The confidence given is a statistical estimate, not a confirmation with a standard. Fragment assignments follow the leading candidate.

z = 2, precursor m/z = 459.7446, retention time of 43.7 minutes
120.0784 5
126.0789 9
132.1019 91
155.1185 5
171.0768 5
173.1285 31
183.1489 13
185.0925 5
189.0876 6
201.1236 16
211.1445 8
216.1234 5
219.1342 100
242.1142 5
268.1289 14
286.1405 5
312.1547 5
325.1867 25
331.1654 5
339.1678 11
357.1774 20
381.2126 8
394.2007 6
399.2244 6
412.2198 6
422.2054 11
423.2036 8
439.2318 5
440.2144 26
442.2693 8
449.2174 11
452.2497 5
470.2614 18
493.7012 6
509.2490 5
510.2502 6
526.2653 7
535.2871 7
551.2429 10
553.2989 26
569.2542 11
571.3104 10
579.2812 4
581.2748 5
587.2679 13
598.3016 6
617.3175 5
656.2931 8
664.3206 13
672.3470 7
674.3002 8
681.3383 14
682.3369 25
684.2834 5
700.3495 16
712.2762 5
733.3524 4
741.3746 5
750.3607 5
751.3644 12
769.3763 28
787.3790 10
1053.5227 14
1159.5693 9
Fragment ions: 132.1019 y1, 171.0768 int(ST-H2O), 183.1489 a2, 185.0925 int(PS), 189.0876 int(ST), 201.1236 y2-H2O, 211.1445 b2, 219.1342 y2, 268.1289 int(PST-H2O), 286.1405 int(PST), 357.1774 int(PSTA), 381.2126 b4-H2O, 399.2244 b4, 442.2693 a5, 452.2497 b5-H2O, 470.2614 b5, 553.2989 b6-H2O, 571.3104 b6, 587.2679 int(PSTATE), 682.3369 b7-H2O, 700.3495 b7, 769.3763 b8-H2O, 787.3790 b8
Best candidate: LPSTATESL
Estimated confidence: very high, 98%
Mods: none
Chemical formula: C39H67N9O16
Theoretical neutral mass: 917.4706 Da
Mass error: +4.4 ppm
Cleavages seen: 6 of 8
Source protein: Host cell factor 1 (HCFC1, P51610)
Protein positions: 1747-1755
Residues whose order the peaks leave open: L1-P2, S3-T4

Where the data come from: Origin (species): Homo sapiens. Sample details: strain: C1R.B*35:01; material: B-lymphoblastoid cells; genotype: transfected with HLA-B*35:01; treatment: uninfected; extract: HLA class I peptides immunopurified with W6/32 antibody; fraction: pool 3. Take into account that no protease digestion was applied to these peptides. What were the spectra measured on? Q Exactive.